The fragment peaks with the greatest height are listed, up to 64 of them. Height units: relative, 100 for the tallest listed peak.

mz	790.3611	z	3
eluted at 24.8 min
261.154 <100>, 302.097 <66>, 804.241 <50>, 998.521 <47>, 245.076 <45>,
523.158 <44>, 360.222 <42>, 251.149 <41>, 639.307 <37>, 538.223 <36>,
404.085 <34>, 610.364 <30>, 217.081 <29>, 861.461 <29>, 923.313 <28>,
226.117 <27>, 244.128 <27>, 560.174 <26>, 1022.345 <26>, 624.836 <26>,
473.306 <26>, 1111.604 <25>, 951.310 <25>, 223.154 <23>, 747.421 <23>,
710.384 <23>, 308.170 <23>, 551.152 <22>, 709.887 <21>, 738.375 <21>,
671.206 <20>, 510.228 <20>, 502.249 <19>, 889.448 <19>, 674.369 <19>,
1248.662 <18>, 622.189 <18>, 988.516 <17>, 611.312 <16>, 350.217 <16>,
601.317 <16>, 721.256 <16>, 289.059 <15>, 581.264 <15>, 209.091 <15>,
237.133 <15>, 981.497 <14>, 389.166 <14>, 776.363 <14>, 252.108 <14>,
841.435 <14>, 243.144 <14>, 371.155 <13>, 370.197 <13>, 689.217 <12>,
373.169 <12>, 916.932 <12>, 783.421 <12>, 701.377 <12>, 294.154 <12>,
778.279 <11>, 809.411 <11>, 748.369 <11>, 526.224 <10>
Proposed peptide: DEGVHC[Trioxidation]DFAVHLHNHHLVNK
Confidence in the match: 90%
Other possibilities: none in contention
PTMs: trioxidation on C6; Formula: C101H149N33O32S; Monoisotopic mass: 2368.0767 Da; Precursor error: -6.4 ppm; Bond coverage: 16 of 19; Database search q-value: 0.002; Protein: ribonucleoside-diphosphate reductase (Fjoh_0522, A5FMM1)
Interpreted peaks: y2 = 261.15, y3 = 360.22, y4 = 473.31, y5 = 610.36, y6 = 747.42, y7 = 861.46, y8 = 998.52, y9 = 1111.60, y10 = 1248.66, y10++ = 624.84, y11++ = 674.37, y12++ = 709.89, y13++ = 783.42, b2 = 245.08, b3 = 302.10, b5 = 538.22, b6 = 689.22, b7 = 804.24, b8 = 951.31, b9 = 1022.35, y2-H2O = 243.14, y2-NH3 = 244.13, y8-NH3 = 981.50, y12-NH3++ = 701.38, b6-H2O = 671.21, a2 = 217.08, a5 = 510.23, a8 = 923.31, internal HL-CO = 223.15, internal VH = 237.13, internal HL = 251.15, internal HN = 252.11, internal HC[Trioxidation] = 289.06, internal GVH = 294.15, internal AVH = 308.17, internal VHL = 350.22, internal HNH = 389.17, internal HC[Trioxidation]D = 404.09, internal HLHN = 502.25, internal HNHH = 526.22, internal HC[Trioxidation]DF = 551.15, y12++ M+1 = 710.38

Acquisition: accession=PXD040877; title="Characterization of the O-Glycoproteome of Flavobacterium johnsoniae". Species: Flavobacterium johnsoniae UW101. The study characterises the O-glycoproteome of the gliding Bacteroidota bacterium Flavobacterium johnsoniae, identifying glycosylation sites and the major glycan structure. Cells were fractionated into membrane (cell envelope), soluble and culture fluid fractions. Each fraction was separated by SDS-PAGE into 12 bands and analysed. Recorded for this sample: strain: UW101; material: soluble fraction; extract: SDS-PAGE gel bands, trypsin digest. Proteins were cut into peptides with trypsin. MS used: Orbitrap Fusion Lumos.